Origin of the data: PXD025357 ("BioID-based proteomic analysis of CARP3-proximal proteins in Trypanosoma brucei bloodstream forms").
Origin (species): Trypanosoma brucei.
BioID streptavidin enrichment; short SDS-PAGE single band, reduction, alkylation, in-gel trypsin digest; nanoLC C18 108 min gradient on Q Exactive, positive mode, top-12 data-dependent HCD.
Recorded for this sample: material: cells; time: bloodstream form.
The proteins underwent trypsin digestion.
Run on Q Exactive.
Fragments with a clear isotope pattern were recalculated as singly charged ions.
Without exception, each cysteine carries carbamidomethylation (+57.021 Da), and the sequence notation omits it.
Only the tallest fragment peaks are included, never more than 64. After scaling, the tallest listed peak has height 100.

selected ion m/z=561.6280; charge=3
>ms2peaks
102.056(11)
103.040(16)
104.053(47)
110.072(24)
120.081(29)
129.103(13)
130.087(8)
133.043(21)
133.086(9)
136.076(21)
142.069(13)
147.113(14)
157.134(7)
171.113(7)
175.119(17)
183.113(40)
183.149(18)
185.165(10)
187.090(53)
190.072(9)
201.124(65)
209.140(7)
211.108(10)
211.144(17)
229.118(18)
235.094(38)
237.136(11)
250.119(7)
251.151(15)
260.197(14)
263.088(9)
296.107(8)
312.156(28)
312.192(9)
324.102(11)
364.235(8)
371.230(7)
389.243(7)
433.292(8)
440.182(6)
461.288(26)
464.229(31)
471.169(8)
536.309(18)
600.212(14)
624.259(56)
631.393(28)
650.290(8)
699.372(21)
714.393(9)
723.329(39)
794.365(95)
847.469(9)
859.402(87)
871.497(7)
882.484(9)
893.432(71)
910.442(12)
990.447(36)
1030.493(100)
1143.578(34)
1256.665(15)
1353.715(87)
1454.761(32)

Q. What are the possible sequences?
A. EVTPLLHVAVCSAMR (prob. 99%)

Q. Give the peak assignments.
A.
175.119  y1
464.229  y4
624.259  y5
723.329  y6
794.365  y7
893.432  y8
1030.493  y9
1143.578  y10
1256.665  y11
1353.715  y12
1454.761  y13
229.118  b2
211.108  b2-18
312.156  b3-18
871.497  b8-18
102.056  a1
201.124  a2
171.113  int VA
183.149  int PL-28
209.140  int HV-28
211.144  int PL
237.136  int HV
251.151  int LH
312.192  int TPL
364.235  int LLH
461.288  int PLLH
631.393  int PLLHVA
104.053  immonium M
110.072  immonium H
133.043  immonium C(cam)

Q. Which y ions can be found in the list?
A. y1, y4, y5, y6, y7, y8, y9, y10, y11, y12 and y13.

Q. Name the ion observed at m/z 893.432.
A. For m/z 893.432, the assignment is y8: the last 8 residues (VAVCSAMR), charge 1+.